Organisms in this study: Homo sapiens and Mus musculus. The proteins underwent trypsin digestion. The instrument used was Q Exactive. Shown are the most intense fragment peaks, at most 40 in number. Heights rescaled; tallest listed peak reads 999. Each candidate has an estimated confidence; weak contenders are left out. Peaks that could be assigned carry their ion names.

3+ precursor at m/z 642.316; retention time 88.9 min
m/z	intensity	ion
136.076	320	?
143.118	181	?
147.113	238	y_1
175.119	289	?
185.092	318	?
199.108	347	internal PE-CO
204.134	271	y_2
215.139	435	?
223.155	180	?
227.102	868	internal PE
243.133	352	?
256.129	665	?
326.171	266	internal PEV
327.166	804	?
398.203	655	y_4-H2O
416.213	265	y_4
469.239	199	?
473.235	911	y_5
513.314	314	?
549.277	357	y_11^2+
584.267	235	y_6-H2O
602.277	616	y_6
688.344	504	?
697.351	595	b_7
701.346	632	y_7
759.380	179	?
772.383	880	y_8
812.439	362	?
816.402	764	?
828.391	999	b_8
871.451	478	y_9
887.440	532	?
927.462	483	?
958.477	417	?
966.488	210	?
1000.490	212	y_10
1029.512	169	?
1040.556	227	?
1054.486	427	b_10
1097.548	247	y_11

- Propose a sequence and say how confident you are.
  1) GPKLDADMPEVAVEGPN[Deamidated]GK [highly likely, 95%]

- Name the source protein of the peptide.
  Neuroblast differentiation-associated protein AHNAK (AHNAK, Q09666, Homo sapiens), residues 2350 to 2368.

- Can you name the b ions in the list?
  b7, b8 and b10.